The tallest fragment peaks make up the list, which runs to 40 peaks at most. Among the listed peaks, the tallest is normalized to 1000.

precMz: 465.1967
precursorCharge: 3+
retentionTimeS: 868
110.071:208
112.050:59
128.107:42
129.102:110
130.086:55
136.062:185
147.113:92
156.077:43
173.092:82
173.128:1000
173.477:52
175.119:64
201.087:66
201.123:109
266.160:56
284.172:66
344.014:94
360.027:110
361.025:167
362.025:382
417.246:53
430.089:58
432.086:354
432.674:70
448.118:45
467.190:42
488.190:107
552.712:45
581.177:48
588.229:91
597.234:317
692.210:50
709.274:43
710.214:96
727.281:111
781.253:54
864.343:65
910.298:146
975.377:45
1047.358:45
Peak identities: 147.113: y1 | 284.172: y2 | 727.281: y5 | 864.343: y6 | 432.674: y6^2+ | 597.234: y9^2+ | 201.123: b2 | 129.102: y1-18 | 130.086: y1-17 | 266.160: y2-18 | 709.274: y5-18 | 975.377: y7-18 | 488.190: y7-18^2+ | 552.712: y8-18^2+ | 588.229: y9-18^2+ | 173.128: a2 | 173.092: internal AE-28 | 201.087: internal AE | 467.190: internal AEEH | 581.177: internal EHY[Phospho]A | 110.071: imm H
Top candidate: SLAEEHY[Phospho]AEHK, 99%
PTMs: phosphorylation on Y7
Elemental formula: C57H85N16O23P
Explained intensity: 57%
Backbone bonds with an ion: 5 of 10
Measured neutral mass: 1392.568 Da
Specificity: one end was not made by the enzyme
Residues whose order the peaks leave open: S1-L2, A3-E5, Y7-E9

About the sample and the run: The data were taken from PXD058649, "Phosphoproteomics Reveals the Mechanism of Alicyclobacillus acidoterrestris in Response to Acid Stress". Origin (species): Alicyclobacillus acidoterrestris. Sample conditions: material: cells; medium: AAM medium. Proteins were digested with trypsin. How were the spectra acquired? On Q Exactive HF, using HCD.